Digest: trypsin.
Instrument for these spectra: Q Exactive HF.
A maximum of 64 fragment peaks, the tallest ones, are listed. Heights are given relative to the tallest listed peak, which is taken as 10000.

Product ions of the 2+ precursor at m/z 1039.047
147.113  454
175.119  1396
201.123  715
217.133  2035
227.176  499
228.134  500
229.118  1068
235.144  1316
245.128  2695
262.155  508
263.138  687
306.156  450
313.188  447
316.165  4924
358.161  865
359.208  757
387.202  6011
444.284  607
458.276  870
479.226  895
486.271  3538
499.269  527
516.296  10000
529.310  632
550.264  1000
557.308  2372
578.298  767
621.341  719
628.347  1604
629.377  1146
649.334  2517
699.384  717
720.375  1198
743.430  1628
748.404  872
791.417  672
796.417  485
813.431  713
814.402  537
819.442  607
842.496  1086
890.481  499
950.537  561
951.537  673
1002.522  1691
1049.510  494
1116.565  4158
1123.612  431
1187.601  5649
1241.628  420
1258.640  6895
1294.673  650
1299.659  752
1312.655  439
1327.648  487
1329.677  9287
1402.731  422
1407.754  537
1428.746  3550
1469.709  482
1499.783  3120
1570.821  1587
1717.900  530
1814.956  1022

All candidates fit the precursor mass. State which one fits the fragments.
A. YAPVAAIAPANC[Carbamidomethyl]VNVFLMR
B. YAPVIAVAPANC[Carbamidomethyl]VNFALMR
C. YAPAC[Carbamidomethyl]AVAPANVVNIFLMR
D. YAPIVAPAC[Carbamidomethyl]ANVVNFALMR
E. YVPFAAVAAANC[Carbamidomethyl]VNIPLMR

Candidate E.

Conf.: very likely, 90%
Annotated peaks:
  175.119 y1
  228.134 int NI
  235.144 a2
  245.128 b2-H2O
  263.138 b2
  306.156 y2
  313.188 int AAVA
  316.165 int PFA
  387.202 int PFAA
  486.271 int PFAAV
  499.269 y4-NH3
  516.296 y4
  557.308 int PFAAVA
  578.298 b5
  621.341 a6
  629.377 y5
  649.334 b6
  743.430 y6
  748.404 b7
  819.442 b8
  842.496 y7
  890.481 b9
  1002.522 y8
  1116.565 y9
  1187.601 y10
  1258.640 y11
  1312.655 y12-NH3
  1329.677 y12
  1428.746 y13
  1499.783 y14
  1570.821 y15
  1717.900 y16
  1814.956 y17